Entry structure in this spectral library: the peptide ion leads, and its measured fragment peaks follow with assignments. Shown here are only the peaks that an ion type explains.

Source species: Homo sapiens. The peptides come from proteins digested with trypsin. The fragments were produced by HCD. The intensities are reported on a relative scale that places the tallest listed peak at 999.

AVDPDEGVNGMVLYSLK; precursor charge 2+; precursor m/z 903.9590
129.103 → 593 y1-H2O
136.077 → 383 immonium Y
143.119 → 361 a2
147.114 → 145 y1
171.114 → 405 b2
213.089 → 443 internal DP
286.143 → 257 b3
328.118 → 270 internal DPD
342.132 → 336 internal PDE
347.231 → 356 y3
498.223 → 145 b5
510.297 → 364 y4
623.377 → 267 y5
761.394 → 999 y14^2
910.513 → 357 y8
1024.558 → 855 y9
1180.652 → 700 y11
1309.687 → 143 y12
1521.786 → 320 y14
Confidence: near certain, 99%

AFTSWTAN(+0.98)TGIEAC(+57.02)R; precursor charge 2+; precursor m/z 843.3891
120.082 → 471 immonium F
159.092 → 380 immonium W
175.120 → 268 y1
191.119 → 693 a2
219.114 → 715 b2
246.127 → 115 internal SW-CO
274.120 → 148 internal SW
302.151 → 201 b3-H2O
320.162 → 307 b3
389.184 → 366 b4-H2O
575.265 → 130 b5-H2O
904.386 → 120 y8-NH3
921.415 → 545 y8
992.452 → 788 y9
1076.480 → 111 y10-NH3
1093.500 → 999 y10
1279.583 → 241 y11
1280.584 → 280 b12
1366.603 → 120 y12
Confidence: near certain, 99%

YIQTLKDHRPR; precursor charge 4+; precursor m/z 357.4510
110.071 → 52 immonium H
136.075 → 441 immonium Y
157.108 → 21 y1-H2O
175.118 → 67 y1
242.149 → 29 internal IQ
249.159 → 170 a2
272.170 → 129 y2
274.655 → 106 y4-NH3^2
283.168 → 999 y4^2
294.166 → 46 internal HR
458.260 → 43 internal TLKD
461.270 → 22 y7^2
502.790 → 36 y8-H2O^2
503.290 → 44 y8-H2O^2 iso1
511.794 → 57 y8^2
512.296 → 59 y8^2 iso1
565.329 → 64 y4
566.816 → 24 y9-H2O^2
567.319 → 30 y9-H2O^2 iso1
Confidence: near certain, 98%

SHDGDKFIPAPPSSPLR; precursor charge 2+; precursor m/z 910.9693
110.072 → 74 immonium H
120.081 → 118 immonium F
175.119 → 87 y1
225.099 → 221 b2
340.125 → 109 b3
385.256 → 40 y3
512.174 → 154 b5
640.270 → 115 b6
753.426 → 213 y7
769.325 → 151 b7-H2O
787.336 → 145 b7
824.466 → 48 y8
872.429 → 60 a8
882.414 → 63 b8-H2O
900.421 → 374 b8
901.960 → 57 precursor-H2O^2
921.515 → 999 y9
1034.601 → 164 y10
1068.512 → 82 b10
1181.665 → 172 y11
1309.766 → 64 y12
1596.844 → 23 y15
Confidence: near certain, 99%

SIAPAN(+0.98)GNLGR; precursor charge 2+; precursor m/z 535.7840
141.103 → 119 internal AP-CO
169.097 → 135 internal AP
173.129 → 550 a2
175.120 → 21 y1
201.124 → 491 b2
232.141 → 29 y2
240.135 → 23 internal APA
272.161 → 103 b3
284.125 → 44 internal PAN(+0.98)
345.225 → 21 y3
355.161 → 10 internal APAN(+0.98)
400.207 → 999 y8^2
435.726 → 262 y9^2
516.290 → 243 y5
631.317 → 295 y6
702.354 → 387 y7
782.378 → 17 y8-NH3
799.407 → 859 y8
870.445 → 364 y9
Confidence: near certain, 99%